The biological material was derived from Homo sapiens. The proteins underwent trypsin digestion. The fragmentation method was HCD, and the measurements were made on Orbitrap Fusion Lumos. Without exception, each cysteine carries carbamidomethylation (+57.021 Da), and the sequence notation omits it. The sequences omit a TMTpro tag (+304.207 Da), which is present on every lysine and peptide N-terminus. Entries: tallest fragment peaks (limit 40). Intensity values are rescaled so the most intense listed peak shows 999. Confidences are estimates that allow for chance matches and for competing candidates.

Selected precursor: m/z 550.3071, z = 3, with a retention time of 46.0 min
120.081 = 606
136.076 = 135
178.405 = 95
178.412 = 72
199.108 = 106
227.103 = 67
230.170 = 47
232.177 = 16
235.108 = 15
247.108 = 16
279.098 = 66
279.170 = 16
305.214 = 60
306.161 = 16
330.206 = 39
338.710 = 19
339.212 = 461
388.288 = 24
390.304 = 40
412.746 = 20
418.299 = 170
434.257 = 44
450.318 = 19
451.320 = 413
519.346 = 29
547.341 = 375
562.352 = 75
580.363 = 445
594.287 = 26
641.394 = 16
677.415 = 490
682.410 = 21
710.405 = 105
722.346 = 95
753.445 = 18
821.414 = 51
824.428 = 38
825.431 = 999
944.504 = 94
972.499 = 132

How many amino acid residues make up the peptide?
8 residues long.

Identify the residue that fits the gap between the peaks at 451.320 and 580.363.
A difference of 129.043 is observed; it matches glutamate (E), residue mass 129.043.

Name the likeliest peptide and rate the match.
LEYDFPEK, firm

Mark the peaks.
825.431 [b4]; 120.081 [immonium F]; 677.415 [y3]; 339.212 [y3^2]; 580.363 [y2]; 451.320 [y1]; 547.341 [b2]; 418.299 [b1]; 136.076 [immonium Y]; 972.499 [b5]; 199.108 [internal PE-CO]; 710.405 [b3]; 944.504 [a5]; 562.352 [y2-H2O]; 227.103 [internal PE]; 279.098 [internal YD]; 305.214 [whole tag]; 390.304 [a1]; 330.206 [y3-H2O^2]; 519.346 [a2]; 682.410 [a3]; 412.746 [y4^2]

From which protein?
3-phosphoinositide-dependent protein kinase 1 (PDPK1, O15530), residues 297 to 304; the same sequence is also encoded elsewhere (other genes: 1).

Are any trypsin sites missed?
No.